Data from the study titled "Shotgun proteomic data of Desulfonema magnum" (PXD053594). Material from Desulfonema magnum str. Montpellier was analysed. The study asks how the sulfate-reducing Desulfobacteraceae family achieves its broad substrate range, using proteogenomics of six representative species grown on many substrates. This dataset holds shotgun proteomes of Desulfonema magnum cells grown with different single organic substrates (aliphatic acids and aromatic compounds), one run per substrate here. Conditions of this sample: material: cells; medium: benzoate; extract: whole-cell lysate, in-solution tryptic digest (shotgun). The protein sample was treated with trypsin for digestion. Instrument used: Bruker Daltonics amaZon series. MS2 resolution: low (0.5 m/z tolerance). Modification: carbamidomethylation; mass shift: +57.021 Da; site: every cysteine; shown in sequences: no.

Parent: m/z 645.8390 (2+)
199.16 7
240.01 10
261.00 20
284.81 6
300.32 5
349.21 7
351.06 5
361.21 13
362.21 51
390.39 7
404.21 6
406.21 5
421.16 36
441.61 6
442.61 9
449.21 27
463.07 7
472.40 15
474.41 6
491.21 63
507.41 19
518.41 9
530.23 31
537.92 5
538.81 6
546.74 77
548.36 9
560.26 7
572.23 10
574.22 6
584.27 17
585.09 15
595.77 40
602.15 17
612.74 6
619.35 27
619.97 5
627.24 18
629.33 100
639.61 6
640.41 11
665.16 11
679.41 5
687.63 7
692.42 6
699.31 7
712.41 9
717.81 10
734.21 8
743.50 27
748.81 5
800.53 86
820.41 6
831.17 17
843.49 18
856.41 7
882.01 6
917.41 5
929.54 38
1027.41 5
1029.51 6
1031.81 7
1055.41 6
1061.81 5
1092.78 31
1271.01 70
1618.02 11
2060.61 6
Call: TPYEGVPVSVSR
Confidence: firm
PTMs: none
Molecular formula: C57H91N15O19
Monoisotopic mass: 1289.6616 Da
Precursor error: +1.5 ppm
Intensity explained: 54%
Bond coverage: 8 of 11
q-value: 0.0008
Source protein: GAF domain-containing protein (dnm_049550, A0A975BPD6)
Residues: 190-201
Taxon: Desulfonema magnum
Identified fragments:
y3 +VSR: 361.21
y7: 743.50
y8 +G: 800.53
y9 +E: 929.54
y10 +Y: 1092.78
y10 2+: 546.74
y11 2+ +P: 595.77
b2 +TP: 199.16
b3 +Y: 362.21
b4 +E: 491.21
b5 +G: 548.36
b8 +VPV: 843.49
b10 +SV: 1029.51
y10-H2O 2+: 537.92
b5-H2O: 530.23
b6-H2O: 629.33
a6: 619.35